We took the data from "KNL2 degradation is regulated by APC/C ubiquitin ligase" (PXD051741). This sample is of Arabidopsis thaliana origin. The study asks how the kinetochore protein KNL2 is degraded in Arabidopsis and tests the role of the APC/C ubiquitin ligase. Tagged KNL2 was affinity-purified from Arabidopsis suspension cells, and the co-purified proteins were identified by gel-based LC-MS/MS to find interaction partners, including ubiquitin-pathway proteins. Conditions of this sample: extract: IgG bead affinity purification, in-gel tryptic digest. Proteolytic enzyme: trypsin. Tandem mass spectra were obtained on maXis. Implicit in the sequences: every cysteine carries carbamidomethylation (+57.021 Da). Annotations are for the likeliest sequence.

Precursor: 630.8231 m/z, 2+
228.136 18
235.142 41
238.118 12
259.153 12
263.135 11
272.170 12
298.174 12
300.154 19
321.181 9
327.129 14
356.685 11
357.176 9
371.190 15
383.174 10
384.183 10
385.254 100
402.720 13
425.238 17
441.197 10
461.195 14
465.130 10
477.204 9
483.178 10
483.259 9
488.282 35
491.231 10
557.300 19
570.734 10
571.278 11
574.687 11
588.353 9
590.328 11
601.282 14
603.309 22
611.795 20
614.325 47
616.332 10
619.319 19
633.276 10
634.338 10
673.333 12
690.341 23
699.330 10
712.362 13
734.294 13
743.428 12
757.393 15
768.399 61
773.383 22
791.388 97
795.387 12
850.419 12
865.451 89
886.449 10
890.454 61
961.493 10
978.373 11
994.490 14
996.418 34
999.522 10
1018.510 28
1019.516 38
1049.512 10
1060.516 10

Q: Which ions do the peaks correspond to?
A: [(791.388, "y7"), (890.454, "y8"), (488.282, "y4"), (1018.510, "y10"), (690.341, "y6"), (603.309, "y5"), (300.154, "b3"), (228.136, "int. GAV"), (371.190, "b4"), (886.449, "b9"), (961.493, "y9"), (357.176, "int. EGAV")]

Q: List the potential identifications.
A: LEGAVTSDIEAR 0.99

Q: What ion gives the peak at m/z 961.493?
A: m/z 961.493, ion y9, the last 9 residues (AVTSDIEAR), charge 1+.

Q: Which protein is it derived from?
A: Ubiquitin carboxyl-terminal hydrolase 2 (UBP2, Q8W4N3), residues 214 to 225; the same sequence is also encoded elsewhere (other genes: 3).

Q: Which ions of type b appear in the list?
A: b3, b4 and b9.